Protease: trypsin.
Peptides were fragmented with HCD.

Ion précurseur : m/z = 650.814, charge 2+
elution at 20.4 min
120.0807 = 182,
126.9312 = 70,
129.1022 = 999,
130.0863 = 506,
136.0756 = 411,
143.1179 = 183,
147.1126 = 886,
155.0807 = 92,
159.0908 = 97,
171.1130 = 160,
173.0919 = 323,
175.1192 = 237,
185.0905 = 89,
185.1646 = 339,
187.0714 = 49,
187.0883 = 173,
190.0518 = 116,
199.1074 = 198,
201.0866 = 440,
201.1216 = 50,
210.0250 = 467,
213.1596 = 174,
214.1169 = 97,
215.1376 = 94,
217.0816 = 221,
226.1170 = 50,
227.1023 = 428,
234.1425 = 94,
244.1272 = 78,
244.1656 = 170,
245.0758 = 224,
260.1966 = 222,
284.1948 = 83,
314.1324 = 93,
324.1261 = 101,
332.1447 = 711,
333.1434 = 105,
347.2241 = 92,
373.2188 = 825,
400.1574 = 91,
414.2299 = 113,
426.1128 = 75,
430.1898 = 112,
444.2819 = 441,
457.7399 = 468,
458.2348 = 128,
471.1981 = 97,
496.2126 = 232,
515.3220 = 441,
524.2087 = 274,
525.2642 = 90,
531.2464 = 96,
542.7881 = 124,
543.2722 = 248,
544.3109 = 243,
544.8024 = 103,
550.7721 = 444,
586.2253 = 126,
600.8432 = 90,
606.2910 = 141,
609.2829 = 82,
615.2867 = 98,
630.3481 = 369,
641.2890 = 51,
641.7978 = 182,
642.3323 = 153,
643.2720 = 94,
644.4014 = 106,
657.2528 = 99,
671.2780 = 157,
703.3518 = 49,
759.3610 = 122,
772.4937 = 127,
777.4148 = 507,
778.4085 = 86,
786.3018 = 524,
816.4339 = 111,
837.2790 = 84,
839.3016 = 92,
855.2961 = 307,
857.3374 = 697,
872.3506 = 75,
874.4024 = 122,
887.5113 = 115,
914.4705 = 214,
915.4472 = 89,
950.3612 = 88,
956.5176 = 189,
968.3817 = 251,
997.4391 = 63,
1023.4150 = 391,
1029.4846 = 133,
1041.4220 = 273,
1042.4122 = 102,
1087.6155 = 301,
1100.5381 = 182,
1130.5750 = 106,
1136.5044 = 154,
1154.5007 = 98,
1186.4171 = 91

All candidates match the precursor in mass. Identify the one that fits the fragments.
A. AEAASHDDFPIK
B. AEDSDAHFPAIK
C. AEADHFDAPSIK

C = AEADHFDAPSIK.

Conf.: firm
Peak annotations: Imm-F 120.0807; y1-H2O 129.1022; y1-NH3 130.0863; y1 147.1126; a2 173.0919; int. PS 185.0905; int. AD 187.0714; b2 201.0866; int. SI 201.1216; a3 244.1272; y2 260.1966; y3 347.2241; y4 444.2819; y8(2+) 457.7399; int. ADHF 471.1981; a5 496.2126; y5 515.3220; b5 524.2087; y10(2+) 550.7721; y11-H2O(2+) 606.2910; y11(2+) 615.2867; y6 630.3481; precursor-H2O(2+) 641.7978; b6 671.2780; y7 777.4148; b7 786.3018; b8 857.3374; y8 914.4705; b10-H2O 1023.4150; y9 1029.4846; b10 1041.4220; y10 1100.5381; b11-H2O 1136.5044; b11 1154.5007